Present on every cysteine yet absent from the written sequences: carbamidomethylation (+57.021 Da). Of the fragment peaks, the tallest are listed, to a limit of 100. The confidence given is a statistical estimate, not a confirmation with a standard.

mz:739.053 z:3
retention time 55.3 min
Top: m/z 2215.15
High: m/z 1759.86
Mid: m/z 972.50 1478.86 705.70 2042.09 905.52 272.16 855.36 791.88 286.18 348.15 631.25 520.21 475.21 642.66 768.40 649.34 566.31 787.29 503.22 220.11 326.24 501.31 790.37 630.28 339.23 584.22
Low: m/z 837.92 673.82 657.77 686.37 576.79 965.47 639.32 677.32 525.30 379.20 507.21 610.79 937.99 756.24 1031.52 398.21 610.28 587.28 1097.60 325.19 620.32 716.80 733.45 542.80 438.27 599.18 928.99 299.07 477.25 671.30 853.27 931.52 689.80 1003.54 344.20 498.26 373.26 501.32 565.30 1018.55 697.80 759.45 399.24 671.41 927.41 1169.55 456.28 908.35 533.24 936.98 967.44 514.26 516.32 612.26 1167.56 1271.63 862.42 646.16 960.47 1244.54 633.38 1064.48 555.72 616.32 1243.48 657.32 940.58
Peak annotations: [(373.26, "y3 +VVR"), (501.31, "y5 +GA"), (671.41, "y7 +GI"), (905.52, "y9 +FS"), (1759.86, "y17"), (936.98, "y18^2+ +I"), (972.50, "y19^2+ +A"), (272.16, "b3 +TGI"), (456.28, "b5 +AI"), (325.19, "b4-H2O"), (438.27, "b5-H2O"), (525.30, "b6-H2O")]
Interpretation: TGIAISGKSDHQDFSGIGAVVR - 0.90
PTMs: none | Elemental formula: C95H155N29O32 | Backbone bonds with an ion: 7 of 21 | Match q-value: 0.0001 | Source protein: Susd and RagB outer membrane lipoprotein (SAMN05444388_10227, A0A1M5IBB6) | Protein positions: 320-341 | Protein's organism: Flavobacterium johnsoniae | Residues whose order the peaks leave open: T1-I3, S6-D13, F14-S15, G16-I17, G18-A19, V20-R22

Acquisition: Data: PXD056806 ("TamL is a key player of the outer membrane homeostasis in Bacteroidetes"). Sample source (organism): Flavobacterium johnsoniae. Sample conditions: medium: CYE medium. Cleavage enzyme: trypsin. Data acquired on timsTOF Pro.